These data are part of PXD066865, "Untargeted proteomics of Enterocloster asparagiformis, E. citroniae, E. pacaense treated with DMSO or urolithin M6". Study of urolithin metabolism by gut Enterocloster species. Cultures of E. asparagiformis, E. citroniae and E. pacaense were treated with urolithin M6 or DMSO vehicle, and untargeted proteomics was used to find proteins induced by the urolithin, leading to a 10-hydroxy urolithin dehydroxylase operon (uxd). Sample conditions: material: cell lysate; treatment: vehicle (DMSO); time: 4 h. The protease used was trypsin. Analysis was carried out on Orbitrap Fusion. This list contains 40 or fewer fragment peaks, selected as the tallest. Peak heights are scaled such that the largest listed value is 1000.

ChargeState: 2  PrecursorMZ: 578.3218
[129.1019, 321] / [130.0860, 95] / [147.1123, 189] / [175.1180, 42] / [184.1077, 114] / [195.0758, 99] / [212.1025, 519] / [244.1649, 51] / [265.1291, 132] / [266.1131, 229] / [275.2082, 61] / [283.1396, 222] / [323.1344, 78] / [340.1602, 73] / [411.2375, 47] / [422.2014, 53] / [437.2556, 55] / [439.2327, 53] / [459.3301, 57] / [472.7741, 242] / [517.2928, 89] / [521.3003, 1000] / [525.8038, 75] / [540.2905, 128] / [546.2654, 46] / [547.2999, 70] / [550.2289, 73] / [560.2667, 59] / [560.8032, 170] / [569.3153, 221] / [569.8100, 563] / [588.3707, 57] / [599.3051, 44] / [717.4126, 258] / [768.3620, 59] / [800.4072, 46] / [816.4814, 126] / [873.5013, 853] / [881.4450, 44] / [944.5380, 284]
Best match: NPAGVEEALKK
Confidence: secure, 99%
PTMs: none
Error: -0.4 ppm
Share of listed intensity explained: 86%
Bonds covered: 9 of 10
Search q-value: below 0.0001
Taxon: [Clostridium] asparagiforme
Precursor neutral mass: 1154.629 Da
Order not fixed by the main ion series: A8-L9
Fragment assignments: 129.10 -> y1-H2O | 130.09 -> y1-NH3 | 147.11 -> y1 | 184.11 -> a2 | 195.08 -> b2-NH3 | 212.10 -> b2 | 265.13 -> b3-H2O | 266.11 -> b3-NH3 | 275.21 -> y2 | 283.14 -> b3 | 323.13 -> b4-NH3 | 340.16 -> b4 | 411.24 -> a5 | 422.20 -> b5-NH3 | 437.26 -> y8²⁺ | 439.23 -> b5 | 459.33 -> y4 | 472.77 -> y9²⁺ | 521.30 -> y10²⁺ | 569.32 -> precursor-H2O²⁺ | 569.81 -> precursor-NH3²⁺ | 588.37 -> y5 | 717.41 -> y6 | 816.48 -> y7 | 873.50 -> y8 | 881.45 -> b9 | 944.54 -> y9